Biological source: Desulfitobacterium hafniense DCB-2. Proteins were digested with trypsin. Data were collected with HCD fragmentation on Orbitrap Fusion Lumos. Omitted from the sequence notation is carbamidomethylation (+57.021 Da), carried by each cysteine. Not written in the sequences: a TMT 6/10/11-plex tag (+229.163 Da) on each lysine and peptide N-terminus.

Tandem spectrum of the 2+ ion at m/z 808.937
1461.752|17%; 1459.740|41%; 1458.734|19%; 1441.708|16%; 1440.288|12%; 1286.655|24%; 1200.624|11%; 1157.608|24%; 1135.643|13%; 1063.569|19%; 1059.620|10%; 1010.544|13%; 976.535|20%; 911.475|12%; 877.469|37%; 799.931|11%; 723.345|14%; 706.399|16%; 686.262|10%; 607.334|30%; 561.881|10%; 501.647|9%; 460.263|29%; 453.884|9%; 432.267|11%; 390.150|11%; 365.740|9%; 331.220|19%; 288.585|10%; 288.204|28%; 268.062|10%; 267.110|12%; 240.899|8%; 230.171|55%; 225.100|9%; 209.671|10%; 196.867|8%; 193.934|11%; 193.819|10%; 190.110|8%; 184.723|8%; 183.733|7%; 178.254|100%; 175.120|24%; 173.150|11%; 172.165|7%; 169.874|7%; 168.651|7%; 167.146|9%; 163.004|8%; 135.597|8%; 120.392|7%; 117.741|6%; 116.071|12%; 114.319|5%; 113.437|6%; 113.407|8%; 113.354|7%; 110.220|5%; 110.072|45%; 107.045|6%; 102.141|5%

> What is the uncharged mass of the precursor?
Result 1615.859 Da; calc: (m/z − 1.00728) × 2.

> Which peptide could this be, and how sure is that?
{"TEFVGNVSHELR": 0.99}

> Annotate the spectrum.
imm. H (110.072) | y1 (175.120) | cleaved tag (230.171) | y2 (288.204) | b1 (331.220) | a2 (432.267) | b2 (460.263) | b3 (607.334) | b4 (706.399) | precursor-H2O++ (799.931) | b6 (877.469) | y8 (911.475) | b7 (976.535) | y9 (1010.544) | b8 (1063.569) | y10 (1157.608) | b9 (1200.624) | y11 (1286.655)